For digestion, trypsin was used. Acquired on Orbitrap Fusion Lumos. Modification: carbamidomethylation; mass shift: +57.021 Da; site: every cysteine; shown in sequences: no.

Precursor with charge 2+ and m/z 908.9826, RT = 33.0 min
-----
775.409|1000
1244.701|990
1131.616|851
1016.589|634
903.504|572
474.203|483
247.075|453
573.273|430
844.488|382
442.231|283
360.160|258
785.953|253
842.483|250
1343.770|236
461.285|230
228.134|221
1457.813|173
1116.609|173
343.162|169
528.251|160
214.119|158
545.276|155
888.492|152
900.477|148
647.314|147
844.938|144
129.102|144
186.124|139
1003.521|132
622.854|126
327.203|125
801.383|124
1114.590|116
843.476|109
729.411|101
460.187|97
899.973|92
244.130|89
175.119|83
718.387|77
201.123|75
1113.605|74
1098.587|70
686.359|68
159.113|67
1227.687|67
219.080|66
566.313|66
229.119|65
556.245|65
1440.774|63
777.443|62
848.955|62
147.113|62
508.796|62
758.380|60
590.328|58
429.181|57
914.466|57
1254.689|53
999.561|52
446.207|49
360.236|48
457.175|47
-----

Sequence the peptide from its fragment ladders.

Precursor record: m/z 908.9826 | charge 2+ | neutral mass 1815.951 Da.

y fragments, read from the C-terminus, starting with one water and one proton (19.018):
y1 147.113: +128.095 = K
y3 360.236: +213.123 = perhaps G + R, or N + V (order unknown)
y4 461.285: +101.049 = T
y5 590.328: +129.043 = E
y6 718.387: +128.059 = Q
y7 775.409: +57.022 = G
y8 903.504: +128.095 = K
y9 1016.589: +113.085 = L/I
y10 1131.616: +115.027 = D
y11 1244.701: +113.085 = L/I
y12 1343.770: +99.069 = V
y13 1457.813: +114.043 = N
Mass difference, last y ion to MH+: 359.14 = a gap, not read here

We read the b series from the N-terminus, starting from a proton (1.007):
b2 247.075: +246.068 = perhaps D + M (order unknown)
b3 360.160: +113.085 = L/I
b4 474.203: +114.043 = N
b5 573.273: +99.070 = V
b6 686.359: +113.086 = L/I
b7 801.383: +115.024 = D
b8 914.466: +113.083 = L/I

What the steps support is [246.068 Da]LNVLDLKGQET[213.123 Da]K; they leave the rest open. Mass does not tell L from I, so L stands for either.

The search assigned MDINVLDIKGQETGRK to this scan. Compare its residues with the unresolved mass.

246.068 = MD (calculated 246.067)
213.123 = GR (calculated 213.123)
Total: 1815.951 Da calculated, 1815.951 Da from the precursor.

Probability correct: 99%
Assigned peaks: 775.409 = y7; 1244.701 = y11; 1131.616 = y10; 1016.589 = y9; 903.504 = y8; 474.203 = b4; 247.075 = b2; 573.273 = b5; 442.231 = DINV internal; 360.160 = b3; 785.953 = y14²⁺; 1343.770 = y12; 461.285 = y4; 228.134 = IN internal; 1457.813 = y13; 343.162 = DIN internal; 214.119 = NV internal; 545.276 = a5; 900.477 = precursor-NH3²⁺; 129.102 = y1-H2O; 186.124 = KG internal; 622.854 = y11²⁺; 327.203 = INV internal; 801.383 = b7; 1114.590 = y10-NH3; 729.411 = y13²⁺; 899.973 = precursor-H2O²⁺; 718.387 = y6; 201.123 = DI-CO internal; 1113.605 = y10-H2O; 686.359 = b6; 219.080 = a2; 566.313 = y10²⁺; 229.119 = DI internal; 556.245 = b5-NH3; 1440.774 = y13-NH3; 777.443 = y14-NH3²⁺; 147.113 = y1; 508.796 = y9²⁺; 758.380 = y7-NH3; 590.328 = y5; 914.466 = b8; 999.561 = y9-NH3; 446.207 = a4; 360.236 = y3; 457.175 = b4-NH3